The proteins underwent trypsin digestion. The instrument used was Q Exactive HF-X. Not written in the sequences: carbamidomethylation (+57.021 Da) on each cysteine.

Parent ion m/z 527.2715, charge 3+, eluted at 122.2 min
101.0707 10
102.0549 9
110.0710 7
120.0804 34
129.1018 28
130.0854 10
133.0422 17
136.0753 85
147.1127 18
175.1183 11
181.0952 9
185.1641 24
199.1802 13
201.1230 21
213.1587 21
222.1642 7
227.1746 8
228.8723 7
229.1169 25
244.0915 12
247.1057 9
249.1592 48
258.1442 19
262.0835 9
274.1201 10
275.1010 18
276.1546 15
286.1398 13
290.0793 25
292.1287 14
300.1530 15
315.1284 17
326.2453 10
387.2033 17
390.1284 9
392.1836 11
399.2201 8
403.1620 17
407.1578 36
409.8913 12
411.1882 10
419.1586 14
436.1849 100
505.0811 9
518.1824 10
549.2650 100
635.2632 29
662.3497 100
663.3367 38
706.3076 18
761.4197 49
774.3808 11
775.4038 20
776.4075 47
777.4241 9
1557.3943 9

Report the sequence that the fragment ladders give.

Neutral mass 1578.793 Da (precursor m/z 527.2715, 3+).

y ions: C-terminus first, starting mass water plus a proton (19.018):
y1 147.1127: +128.0949 = K
y2 276.1546: +129.0419 = E
y3 436.1849: +160.0303 = C(+57.02)
y4 549.2650: +113.0801 = L/I
y5 662.3497: +113.0847 = L/I
y6 761.4197: +99.0700 = V
The gap from the last y ion to the whole peptide (MH+) is 818.38, which corresponds to an unassigned stretch

b ladder, read from the N-terminal end, beginning with a proton (1.007):
b2 229.1169: +228.1096 = a gap (could be D + L/I, or E + V, or M + P, in either order)
b3 392.1836: +163.0667 = Y
b5 635.2632: +243.0796 = a gap (could be D + Q, or E + N, in either order)
b6 706.3076: +71.0444 = A

From b 706.3076, y 761.4197 and the neutral mass: 113.08 = L/I

These singly charged ions give only part of the sequence: [228.1096]Y[243.0796]ALVLLCEK. Mass does not tell L from I, so L stands for either.

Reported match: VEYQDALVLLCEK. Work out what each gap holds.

228.1096 = VE (calculated 228.111)
243.0796 = QD (calculated 243.086)
The peptide's calculated mass is 1578.796 Da.

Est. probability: 0.99
Identified fragments: y1 (147.1127), y2 (276.1546), y3 (436.1849), y4 (549.2650), y5 (662.3497), y6 (761.4197), b2 (229.1169), b3 (392.1836), b5 (635.2632), b6 (706.3076), y1-H2O (129.1018), y1-NH3 (130.0854), y2-H2O (258.1442), y3-NH3 (419.1586), a2 (201.1230), internal-LV-CO (185.1641), internal-LL-CO (199.1802), internal-LV (213.1587), internal-LL (227.1746), internal-QD (244.0915), internal-CE-CO (262.0835), internal-LC (274.1201), internal-CE (290.0793), internal-YQ (292.1287), internal-DAL (300.1530), internal-QDA (315.1284), internal-LVL (326.2453), internal-LLC (387.2033), internal-DALV (399.2201), internal-LCE (403.1620), internal-YQD (407.1578), imm. Q (101.0707), imm. E (102.0549), imm. C(cam) (133.0422), imm. Y (136.0753)